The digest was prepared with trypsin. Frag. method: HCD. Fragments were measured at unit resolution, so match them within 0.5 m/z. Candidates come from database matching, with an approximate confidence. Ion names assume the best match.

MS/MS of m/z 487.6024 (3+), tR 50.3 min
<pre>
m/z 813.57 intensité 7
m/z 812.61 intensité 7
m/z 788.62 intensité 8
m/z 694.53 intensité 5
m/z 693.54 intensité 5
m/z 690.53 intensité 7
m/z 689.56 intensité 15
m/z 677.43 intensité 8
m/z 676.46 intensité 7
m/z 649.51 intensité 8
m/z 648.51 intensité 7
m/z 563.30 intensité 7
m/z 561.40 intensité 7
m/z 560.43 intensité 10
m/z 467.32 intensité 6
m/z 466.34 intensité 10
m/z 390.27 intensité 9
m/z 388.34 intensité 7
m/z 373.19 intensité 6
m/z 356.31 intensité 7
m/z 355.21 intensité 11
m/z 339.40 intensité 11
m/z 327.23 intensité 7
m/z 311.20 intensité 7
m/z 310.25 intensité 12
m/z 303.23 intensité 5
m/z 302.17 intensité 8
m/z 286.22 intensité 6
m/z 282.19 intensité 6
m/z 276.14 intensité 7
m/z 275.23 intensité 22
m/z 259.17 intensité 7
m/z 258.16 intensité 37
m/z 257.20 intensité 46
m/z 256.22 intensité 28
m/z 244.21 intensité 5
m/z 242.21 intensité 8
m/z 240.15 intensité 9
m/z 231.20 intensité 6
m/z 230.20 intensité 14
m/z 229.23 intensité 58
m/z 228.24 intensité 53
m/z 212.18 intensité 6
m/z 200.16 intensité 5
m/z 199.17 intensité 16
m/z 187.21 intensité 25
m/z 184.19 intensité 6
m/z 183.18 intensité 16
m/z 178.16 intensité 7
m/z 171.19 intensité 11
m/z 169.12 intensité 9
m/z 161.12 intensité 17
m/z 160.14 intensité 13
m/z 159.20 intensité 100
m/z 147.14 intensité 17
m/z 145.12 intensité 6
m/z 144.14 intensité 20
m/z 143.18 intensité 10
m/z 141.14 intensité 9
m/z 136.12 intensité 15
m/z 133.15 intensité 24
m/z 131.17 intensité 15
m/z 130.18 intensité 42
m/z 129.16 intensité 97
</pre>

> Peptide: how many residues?
It contains 14 residues.

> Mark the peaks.
147.14  y1 +K
275.23  y2 +K
388.34  y3 +I
689.56  y6 +SDV
788.62  y7 +V
187.21  b2 +SV
286.22  b3 +V
373.19  b4 +S
129.16  y1-18
257.20  y2-18
169.12  b2-18
355.21  b4-18
159.20  a2
690.53  y6+i

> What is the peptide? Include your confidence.
SVVSANDVSDVIKK (secure)

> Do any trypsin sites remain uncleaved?
The count is 1, after K13.